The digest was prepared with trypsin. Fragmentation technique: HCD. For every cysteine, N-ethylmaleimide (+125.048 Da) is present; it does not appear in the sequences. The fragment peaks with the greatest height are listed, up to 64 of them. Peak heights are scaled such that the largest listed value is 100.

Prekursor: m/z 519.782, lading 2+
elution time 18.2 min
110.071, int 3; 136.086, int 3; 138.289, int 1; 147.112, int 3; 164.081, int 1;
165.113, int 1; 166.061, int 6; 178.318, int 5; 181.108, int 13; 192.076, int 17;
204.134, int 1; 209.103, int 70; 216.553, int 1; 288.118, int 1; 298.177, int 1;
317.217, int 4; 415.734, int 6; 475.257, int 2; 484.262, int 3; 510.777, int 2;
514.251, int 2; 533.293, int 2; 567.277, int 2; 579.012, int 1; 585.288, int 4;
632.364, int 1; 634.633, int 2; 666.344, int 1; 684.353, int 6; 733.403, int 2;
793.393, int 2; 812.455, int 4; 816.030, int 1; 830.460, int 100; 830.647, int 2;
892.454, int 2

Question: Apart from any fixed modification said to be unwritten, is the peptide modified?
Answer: No, nothing to report.

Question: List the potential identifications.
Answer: AHPTVSEAVK (confidence 0.99)

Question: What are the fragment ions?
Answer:
110.07 Imm-H
147.11 y1
181.11 a2
209.10 b2
288.12 int(SEA)
298.18 int(PTV)
317.22 y3
415.73 y8(2+)
475.26 y9-H2O(2+)
484.26 y9(2+)
510.78 precursor-H2O(2+)
514.25 int(PTVSE)
533.29 y5
585.29 int(PTVSEA)
632.36 y6
733.40 y7
812.46 y8-H2O
830.46 y8
892.45 b9

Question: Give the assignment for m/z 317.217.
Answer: For m/z 317.217, the assignment is y3: the last 3 residues (AVK), charge 1+.

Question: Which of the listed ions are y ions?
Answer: y1, y3, y5, y6, y7, y8 and y9.

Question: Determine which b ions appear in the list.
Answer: b2 and b9.